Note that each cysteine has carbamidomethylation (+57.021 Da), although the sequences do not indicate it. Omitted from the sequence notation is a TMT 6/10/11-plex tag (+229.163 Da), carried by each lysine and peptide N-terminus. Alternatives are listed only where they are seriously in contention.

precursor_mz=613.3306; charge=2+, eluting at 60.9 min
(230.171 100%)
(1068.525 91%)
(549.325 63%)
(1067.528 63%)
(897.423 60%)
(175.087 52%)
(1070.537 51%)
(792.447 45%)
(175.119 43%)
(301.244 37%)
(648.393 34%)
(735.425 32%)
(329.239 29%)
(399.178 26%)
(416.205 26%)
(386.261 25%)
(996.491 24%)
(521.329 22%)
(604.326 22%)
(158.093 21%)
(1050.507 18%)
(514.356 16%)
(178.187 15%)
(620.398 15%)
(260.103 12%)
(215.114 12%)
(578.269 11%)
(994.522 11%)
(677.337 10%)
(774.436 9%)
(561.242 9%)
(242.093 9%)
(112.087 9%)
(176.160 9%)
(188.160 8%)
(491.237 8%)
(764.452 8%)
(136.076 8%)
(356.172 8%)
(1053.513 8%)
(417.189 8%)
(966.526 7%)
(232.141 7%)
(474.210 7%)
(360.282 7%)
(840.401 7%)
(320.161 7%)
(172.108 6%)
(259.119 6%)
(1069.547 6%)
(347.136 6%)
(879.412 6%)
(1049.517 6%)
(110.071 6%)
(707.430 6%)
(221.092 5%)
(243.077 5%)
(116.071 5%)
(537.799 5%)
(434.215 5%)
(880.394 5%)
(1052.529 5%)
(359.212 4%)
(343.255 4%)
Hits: {"VGYVSGW(ox)GR": "90%"}
Elemental formula: C53[13C]4H85N14[15N]O15 | Theoretical neutral mass: 1224.6454 Da | Error: +1.0 ppm | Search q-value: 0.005 | Observed mass: 1224.647 Da
Ions assigned:
(230.171 100%) <cleaved tag>
(1068.525 91%) <unknown>
(549.325 63%) <b3+>
(1067.528 63%) <unknown>
(897.423 60%) <y8+>
(175.087 52%) <unknown>
(1070.537 51%) <unknown>
(792.447 45%) <b6+>
(175.119 43%) <y1+>
(301.244 37%) <a1+>
(648.393 34%) <b4+>
(735.425 32%) <b5+>
(329.239 29%) <b1+>
(399.178 26%) <unknown>
(416.205 26%) <y3-H2O+>
(386.261 25%) <b2+>
(996.491 24%) <unknown>
(521.329 22%) <a3+>
(604.326 22%) <prec-H2O++>
(158.093 21%) <y1-NH3+>
(1050.507 18%) <unknown>
(514.356 16%) <unknown>
(178.187 15%) <unknown>
(620.398 15%) <a4+>
(260.103 12%) <int(GW(ox))>
(215.114 12%) <y2-NH3+>
(578.269 11%) <y5+>
(994.522 11%) <b7+>
(677.337 10%) <y6+>
(774.436 9%) <b6-H2O+>
(561.242 9%) <y5-NH3+>
(242.093 9%) <unknown>
(112.087 9%) <immonium R-NH3>
(176.160 9%) <unknown>
(188.160 8%) <unknown>
(491.237 8%) <y4+>
(764.452 8%) <a6+>
(136.076 8%) <immonium Y>
(356.172 8%) <unknown>
(1053.513 8%) <unknown>
(417.189 8%) <y3-NH3+>
(966.526 7%) <a7+>
(232.141 7%) <y2+>
(474.210 7%) <y4-NH3+>
(360.282 7%) <unknown>
(840.401 7%) <y7+>
(320.161 7%) <int(GYV)>
(172.108 6%) <unknown>
(259.119 6%) <unknown>
(1069.547 6%) <unknown>
(347.136 6%) <int(SGW(ox))>
(879.412 6%) <y8-H2O+>
(1049.517 6%) <unknown>
(110.071 6%) <unknown>
(707.430 6%) <a5+>
(221.092 5%) <int(GY)>
(243.077 5%) <unknown>
(116.071 5%) <unknown>
(537.799 5%) <unknown>
(434.215 5%) <y3+>
(880.394 5%) <y8-NH3+>
(1052.529 5%) <unknown>
(359.212 4%) <unknown>
(343.255 4%) <unknown>

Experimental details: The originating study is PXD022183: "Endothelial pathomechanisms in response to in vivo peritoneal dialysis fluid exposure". Sample from Homo sapiens. Peptides were generated by digestion with trypsin. Spectra from Q Exactive, fragmentation method HCD.